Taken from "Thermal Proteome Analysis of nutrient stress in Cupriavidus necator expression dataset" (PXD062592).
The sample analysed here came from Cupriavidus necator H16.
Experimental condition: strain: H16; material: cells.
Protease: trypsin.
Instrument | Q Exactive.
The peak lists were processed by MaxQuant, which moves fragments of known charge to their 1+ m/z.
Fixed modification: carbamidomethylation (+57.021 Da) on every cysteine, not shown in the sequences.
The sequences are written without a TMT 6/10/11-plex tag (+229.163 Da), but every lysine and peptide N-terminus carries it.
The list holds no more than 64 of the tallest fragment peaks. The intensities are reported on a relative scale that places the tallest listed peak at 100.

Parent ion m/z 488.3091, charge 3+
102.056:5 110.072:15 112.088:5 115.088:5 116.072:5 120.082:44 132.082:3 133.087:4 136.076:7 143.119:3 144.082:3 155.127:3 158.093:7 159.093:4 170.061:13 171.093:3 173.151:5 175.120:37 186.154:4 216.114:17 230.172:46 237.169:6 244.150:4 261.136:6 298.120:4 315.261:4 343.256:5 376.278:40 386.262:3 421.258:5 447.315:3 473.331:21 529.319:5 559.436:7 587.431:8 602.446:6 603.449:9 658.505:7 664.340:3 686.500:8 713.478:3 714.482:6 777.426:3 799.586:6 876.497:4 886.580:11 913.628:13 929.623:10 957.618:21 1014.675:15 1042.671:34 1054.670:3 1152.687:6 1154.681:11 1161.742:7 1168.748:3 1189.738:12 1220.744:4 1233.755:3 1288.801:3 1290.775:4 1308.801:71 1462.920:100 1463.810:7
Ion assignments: 102.056 (imm. E) | 112.088 (imm. R-17) | 120.082 (imm. F) | 158.093 (y1-17) | 175.120 (y1) | 230.172 (whole tag) | 421.258 (y3) | 559.436 (a1) | 587.431 (b1) | 658.505 (a2) | 664.340 (y5) | 686.500 (b2) | 777.426 (y6) | 799.586 (b3) | 876.497 (y7) | 913.628 (b4) | 1014.675 (a5) | 1042.671 (b5) | 1161.742 (a6) | 1189.738 (b6) | 1288.801 (b7) | 1462.920 (precursor)
Proposed peptides:
- KVLNEFVR (almost certain, 99%)
Precursor error: -1.3 ppm
Source protein: NAD(P)/FAD-dependent oxidoreductase (H16_A0972, Q0KD06)
Order taken from the database: none